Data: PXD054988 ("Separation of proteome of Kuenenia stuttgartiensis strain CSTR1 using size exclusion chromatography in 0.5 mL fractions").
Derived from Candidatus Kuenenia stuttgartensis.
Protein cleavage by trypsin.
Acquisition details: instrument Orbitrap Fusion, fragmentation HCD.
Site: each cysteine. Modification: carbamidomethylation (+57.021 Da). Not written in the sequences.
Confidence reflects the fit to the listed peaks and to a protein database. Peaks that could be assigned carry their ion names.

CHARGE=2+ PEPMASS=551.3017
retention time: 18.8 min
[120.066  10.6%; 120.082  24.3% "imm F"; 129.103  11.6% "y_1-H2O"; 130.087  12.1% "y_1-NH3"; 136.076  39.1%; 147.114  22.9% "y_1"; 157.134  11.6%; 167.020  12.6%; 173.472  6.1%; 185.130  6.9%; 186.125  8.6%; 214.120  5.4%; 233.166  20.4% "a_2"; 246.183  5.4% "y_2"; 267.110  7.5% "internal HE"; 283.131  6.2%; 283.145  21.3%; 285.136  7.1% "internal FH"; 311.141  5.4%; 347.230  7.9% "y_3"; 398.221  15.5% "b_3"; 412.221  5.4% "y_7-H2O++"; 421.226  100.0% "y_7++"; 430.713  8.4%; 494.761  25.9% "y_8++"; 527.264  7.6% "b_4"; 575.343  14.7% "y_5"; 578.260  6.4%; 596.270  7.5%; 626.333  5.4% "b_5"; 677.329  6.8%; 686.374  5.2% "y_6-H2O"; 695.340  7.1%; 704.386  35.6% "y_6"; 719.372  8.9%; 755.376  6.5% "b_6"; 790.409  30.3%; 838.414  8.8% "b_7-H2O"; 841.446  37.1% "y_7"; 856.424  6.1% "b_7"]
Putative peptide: LFHEVETVK (99%)
Calculated monoisotopic mass: 1100.5866 Da | Bond coverage: 8 of 8 | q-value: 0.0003 | From protein: DNA-directed RNA polymerase subunit beta (rpoB, Q1Q128) | Residues: 207-215 | Taxon: Kuenenia stuttgartiensis | Measured neutral mass: 1100.589 Da